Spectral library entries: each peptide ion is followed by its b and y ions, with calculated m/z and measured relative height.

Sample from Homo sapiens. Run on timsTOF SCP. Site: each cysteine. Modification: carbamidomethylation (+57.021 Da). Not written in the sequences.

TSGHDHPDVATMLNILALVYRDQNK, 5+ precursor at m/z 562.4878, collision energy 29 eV
424.170 0.38 (b8++);
461.741 0.16 (y7++);
473.704 0.45 (b9++);
504.241 0.40 (y4+);
509.223 0.83 (b10++);
518.283 0.68 (y8++);
553.801 1.00 (y9++);
559.747 0.57 (b11++);
610.343 0.50 (y10++);
625.267 0.38 (b12++);
660.342 0.32 (y5+);
666.885 0.15 (y11++);
738.830 0.53 (b14++);
823.406 0.37 (y6+);
922.474 0.32 (y7+);
946.401 0.19 (b9+);
1106.595 0.11 (y9+)

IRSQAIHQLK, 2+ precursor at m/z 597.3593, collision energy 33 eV
388.255 0.98 (y3+);
485.283 0.56 (b4+);
525.314 1.00 (y4+);
556.320 0.99 (b5+);
638.398 0.68 (y5+);
669.404 0.81 (b6+);
806.463 0.56 (b7+);
934.522 1.00 (b8+)

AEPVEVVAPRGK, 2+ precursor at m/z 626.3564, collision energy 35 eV
298.140 1.00 (b3+);
397.208 0.58 (b4+);
457.288 0.84 (y4+);
526.251 0.36 (b5+);
528.325 0.73 (y5+);
627.394 0.76 (y6+);
724.388 0.34 (b7+);
726.462 0.70 (y7+);
855.505 0.39 (y8+);
954.573 0.42 (y9+);
1051.626 0.68 (y10+)